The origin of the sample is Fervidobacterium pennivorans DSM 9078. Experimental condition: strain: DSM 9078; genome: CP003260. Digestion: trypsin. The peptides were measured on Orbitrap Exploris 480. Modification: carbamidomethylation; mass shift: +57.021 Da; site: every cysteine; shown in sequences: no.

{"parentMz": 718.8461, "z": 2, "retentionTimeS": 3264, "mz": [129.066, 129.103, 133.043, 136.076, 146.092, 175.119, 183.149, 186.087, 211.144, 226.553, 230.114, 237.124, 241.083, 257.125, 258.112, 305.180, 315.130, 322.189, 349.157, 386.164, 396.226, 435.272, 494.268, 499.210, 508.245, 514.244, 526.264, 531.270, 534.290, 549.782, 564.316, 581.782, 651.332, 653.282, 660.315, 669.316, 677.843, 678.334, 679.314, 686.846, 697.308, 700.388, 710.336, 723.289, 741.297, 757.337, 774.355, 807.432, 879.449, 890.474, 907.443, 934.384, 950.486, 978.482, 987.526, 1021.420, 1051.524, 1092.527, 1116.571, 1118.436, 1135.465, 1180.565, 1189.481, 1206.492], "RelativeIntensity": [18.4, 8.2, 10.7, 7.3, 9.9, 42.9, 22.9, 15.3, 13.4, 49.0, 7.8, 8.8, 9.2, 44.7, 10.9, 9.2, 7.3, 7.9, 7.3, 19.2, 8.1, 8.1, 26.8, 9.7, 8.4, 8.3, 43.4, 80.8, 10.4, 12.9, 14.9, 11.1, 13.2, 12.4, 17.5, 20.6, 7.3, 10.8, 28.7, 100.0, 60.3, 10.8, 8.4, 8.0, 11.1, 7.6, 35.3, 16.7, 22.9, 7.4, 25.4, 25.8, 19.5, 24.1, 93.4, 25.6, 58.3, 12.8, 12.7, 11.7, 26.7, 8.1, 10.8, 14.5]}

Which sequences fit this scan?
* AGQEPM[Oxidation]KDEIFR	high, 98%

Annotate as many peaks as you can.
b2+ 129.066
y1+ 175.119
b3+ 257.125
int(GQE) 315.130
y2+ 322.189
b4+ 386.164
y3+ 435.272
y8-CH4SO++ 494.268
y8++ 526.264
y4+ 564.316
y9-H2O++ 581.782
precursor-CH4SO++ 686.846
precursor-NH3++ 710.336
y6+ 807.432
y7-CH4SO+ 890.474
y8-CH4SO+ 987.526
y8+ 1051.524
y9-CH4SO+ 1116.571
y9+ 1180.565

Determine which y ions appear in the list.
y1, y2, y3, y4, y6, y8 and y9.

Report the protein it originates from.
Serine-pyruvate aminotransferase/archaeal aspartate aminotransferase (Ferpe_0342, H9UAE0), residues 320 to 331.

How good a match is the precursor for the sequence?
Compared with the calculated m/z (718.8456), the error amounts to +0.8 ppm.